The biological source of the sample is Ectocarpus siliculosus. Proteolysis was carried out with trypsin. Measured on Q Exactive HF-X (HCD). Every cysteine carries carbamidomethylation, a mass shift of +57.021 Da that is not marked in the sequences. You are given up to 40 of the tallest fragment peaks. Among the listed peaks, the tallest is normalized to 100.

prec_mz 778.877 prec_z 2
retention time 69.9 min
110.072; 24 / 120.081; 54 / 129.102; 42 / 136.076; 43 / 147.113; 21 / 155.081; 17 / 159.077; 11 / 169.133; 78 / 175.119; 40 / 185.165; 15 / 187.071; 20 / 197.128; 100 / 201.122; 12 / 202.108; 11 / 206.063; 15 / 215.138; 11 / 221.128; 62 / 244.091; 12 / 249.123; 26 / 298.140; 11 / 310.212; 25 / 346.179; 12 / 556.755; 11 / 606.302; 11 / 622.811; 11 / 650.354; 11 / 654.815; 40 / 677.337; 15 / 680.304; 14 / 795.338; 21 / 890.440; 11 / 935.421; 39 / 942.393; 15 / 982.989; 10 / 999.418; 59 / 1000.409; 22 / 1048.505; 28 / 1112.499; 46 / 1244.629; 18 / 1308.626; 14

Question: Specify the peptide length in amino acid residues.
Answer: Its length is 13 residues.

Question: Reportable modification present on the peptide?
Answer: Yes, the following: oxidation on M12.

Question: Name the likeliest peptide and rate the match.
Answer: {"TFPVIGFDQETM(ox)R": "very high"}

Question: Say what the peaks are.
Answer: 221.128 -> a2; 999.418 -> y8; 120.081 -> F immonium; 1112.499 -> y9; 654.815 -> y11++; 175.119 -> y1; 935.421 -> y8-CH4SO; 1048.505 -> y9-CH4SO; 249.123 -> b2; 310.212 -> int. PVI; 795.338 -> y6; 1244.629 -> y11-CH4SO; 942.393 -> y7; 680.304 -> y5; 1308.626 -> y11; 346.179 -> b3; 556.755 -> y9++